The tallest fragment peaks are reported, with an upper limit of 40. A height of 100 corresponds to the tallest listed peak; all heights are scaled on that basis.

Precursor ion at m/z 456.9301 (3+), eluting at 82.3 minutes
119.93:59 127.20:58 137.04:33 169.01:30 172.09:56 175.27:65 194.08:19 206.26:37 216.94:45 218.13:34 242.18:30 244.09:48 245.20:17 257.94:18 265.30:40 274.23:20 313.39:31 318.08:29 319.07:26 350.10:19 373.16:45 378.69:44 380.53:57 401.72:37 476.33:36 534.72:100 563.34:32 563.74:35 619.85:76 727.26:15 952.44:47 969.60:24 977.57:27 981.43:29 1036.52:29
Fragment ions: 175.27: y1 +R, 373.16: y3 +VV, 244.09: y4++ +I, 378.69: y6++ +NR, 534.72: y9++ +VPD, 619.85: y11++ +LG, 727.26: b7, 274.23: y2 or a3
Match: MLGVPDNRIVVR 99%
Formula: C59H105N19O16S | Matched intensity: 31% | From protein: Xanthine dehydrogenase/oxidase (Xdh, Q00519) | Protein's organism: Mus musculus | Order taken from the database: L2-G3, V4-D6

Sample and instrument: This one is from Mus musculus. The sample was digested using trypsin. Fragment m/z values are accurate only to about 0.5.